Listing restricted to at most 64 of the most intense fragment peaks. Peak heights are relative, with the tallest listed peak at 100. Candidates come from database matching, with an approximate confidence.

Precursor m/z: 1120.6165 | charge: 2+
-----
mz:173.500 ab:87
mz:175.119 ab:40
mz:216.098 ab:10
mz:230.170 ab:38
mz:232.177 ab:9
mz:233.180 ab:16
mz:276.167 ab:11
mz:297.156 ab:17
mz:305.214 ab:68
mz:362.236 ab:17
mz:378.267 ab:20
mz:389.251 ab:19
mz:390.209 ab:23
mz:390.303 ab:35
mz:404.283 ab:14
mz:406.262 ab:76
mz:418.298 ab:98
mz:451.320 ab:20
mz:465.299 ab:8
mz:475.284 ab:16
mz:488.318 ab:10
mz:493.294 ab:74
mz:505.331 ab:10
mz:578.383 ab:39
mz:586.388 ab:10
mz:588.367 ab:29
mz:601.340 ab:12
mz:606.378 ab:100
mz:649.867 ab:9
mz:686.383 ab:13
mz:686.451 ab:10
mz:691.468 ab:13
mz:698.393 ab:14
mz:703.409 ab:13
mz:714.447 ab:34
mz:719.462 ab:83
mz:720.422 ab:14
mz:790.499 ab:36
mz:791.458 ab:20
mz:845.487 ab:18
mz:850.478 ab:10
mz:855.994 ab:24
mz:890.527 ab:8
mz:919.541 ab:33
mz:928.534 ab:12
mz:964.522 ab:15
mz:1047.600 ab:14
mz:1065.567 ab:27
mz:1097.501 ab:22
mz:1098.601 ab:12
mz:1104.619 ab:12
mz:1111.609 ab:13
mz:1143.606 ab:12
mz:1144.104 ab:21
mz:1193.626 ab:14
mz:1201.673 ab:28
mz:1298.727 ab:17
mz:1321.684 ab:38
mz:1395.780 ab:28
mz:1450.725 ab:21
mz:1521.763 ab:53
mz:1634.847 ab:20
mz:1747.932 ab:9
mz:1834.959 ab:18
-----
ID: (tmtpro)-TSLIAEQQTNFNTVLTR - 99%
Modified residues: a TMTpro tag on the N-terminus
Chemical formula: C91[13C]7H163N25[15N]2O32
Monoisotopic mass: 2239.2133 Da
Protein: RB1-inducible coiled-coil protein 1 (Rb1cc1, D3ZHK4)
Location: 1318-1334
Marked peaks: 175.119 (y1) | 276.167 (y2) | 389.251 (y3) | 488.318 (y4) | 703.409 (y6) | 850.478 (y7) | 964.522 (y8) | 1065.567 (y9) | 1193.626 (y10) | 1321.684 (y11) | 1450.725 (y12) | 1521.763 (y13) | 1634.847 (y14) | 1747.932 (y15) | 1834.959 (y16) | 406.262 (b1) | 493.294 (b2) | 606.378 (b3) | 719.462 (b4) | 790.499 (b5) | 919.541 (b6) | 1047.600 (b7) | 686.383 (y6-NH3) | 475.284 (b2-H2O) | 588.367 (b3-H2O) | 378.267 (a1) | 465.299 (a2) | 578.383 (a3) | 691.468 (a4) | 1111.609 (precursor-H2O++) | 216.098 (internal-TN) | 305.214 (cleaved tag)

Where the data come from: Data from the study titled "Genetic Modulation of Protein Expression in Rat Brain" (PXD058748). Species sampled: Rattus norvegicus. Recorded for this sample: material: whole brain. The protease here was trypsin. The instrument was Orbitrap Fusion, and the fragmentation method was HCD.